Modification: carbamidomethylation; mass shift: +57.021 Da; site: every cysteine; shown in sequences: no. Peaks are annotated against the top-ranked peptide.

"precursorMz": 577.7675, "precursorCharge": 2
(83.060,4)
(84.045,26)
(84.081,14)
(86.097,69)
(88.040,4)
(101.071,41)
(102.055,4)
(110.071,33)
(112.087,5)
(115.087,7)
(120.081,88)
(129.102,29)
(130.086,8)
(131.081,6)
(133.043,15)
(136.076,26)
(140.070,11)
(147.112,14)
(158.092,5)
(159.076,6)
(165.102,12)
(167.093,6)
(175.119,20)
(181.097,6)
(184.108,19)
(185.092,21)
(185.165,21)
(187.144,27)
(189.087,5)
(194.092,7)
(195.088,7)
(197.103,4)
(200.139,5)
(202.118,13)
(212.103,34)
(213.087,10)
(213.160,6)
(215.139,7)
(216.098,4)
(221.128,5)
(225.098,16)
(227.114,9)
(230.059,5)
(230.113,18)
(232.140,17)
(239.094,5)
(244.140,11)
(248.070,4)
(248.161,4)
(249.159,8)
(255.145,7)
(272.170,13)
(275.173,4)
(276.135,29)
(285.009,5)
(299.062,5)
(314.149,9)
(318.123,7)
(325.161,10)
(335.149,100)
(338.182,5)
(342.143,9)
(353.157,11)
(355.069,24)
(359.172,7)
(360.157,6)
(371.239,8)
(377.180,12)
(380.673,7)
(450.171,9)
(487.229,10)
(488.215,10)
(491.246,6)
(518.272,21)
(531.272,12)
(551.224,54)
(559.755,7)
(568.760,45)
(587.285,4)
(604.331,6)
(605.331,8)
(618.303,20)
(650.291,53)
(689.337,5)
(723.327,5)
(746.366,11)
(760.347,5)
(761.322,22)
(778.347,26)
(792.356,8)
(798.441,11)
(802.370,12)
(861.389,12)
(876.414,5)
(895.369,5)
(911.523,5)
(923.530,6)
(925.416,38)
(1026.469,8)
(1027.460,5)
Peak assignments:
175.119  y(1)
335.149  y(2)
450.171  y(3)
551.224  y(4)
650.291  y(5)
778.347  y(6)
925.416  y(7)
1026.469  y(8)
230.113  b(2)
377.180  b(3)
158.092  y(1)-NH3
318.123  y(2)-NH3
760.347  y(6)-H2O
761.322  y(6)-NH3
380.673  y(6)-H2O++
212.103  b(2)-H2O
213.087  b(2)-NH3
359.172  b(3)-H2O
360.157  b(3)-NH3
487.229  b(4)-H2O
488.215  b(4)-NH3
587.285  b(5)-NH3
802.370  b(7)-H2O
101.071  a(1)
202.118  a(2)
568.760  parent-H2O++
276.135  int(FQ)
84.045  immonium Q-NH3
88.040  immonium D
112.087  immonium R-NH3
120.081  immonium F
133.043  immonium C(cam)
1027.460  y(8) isotope
Proposed sequence: QTFQVTDCR (confidence 99%)
Precursor mass error: +1.6 ppm | Precursor neutral mass: 1153.520 Da

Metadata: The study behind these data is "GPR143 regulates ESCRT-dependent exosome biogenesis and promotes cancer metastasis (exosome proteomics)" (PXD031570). Source species: Homo sapiens. Sample details: strain: MCF7; material: exosomes. Spectra were acquired on Q Exactive.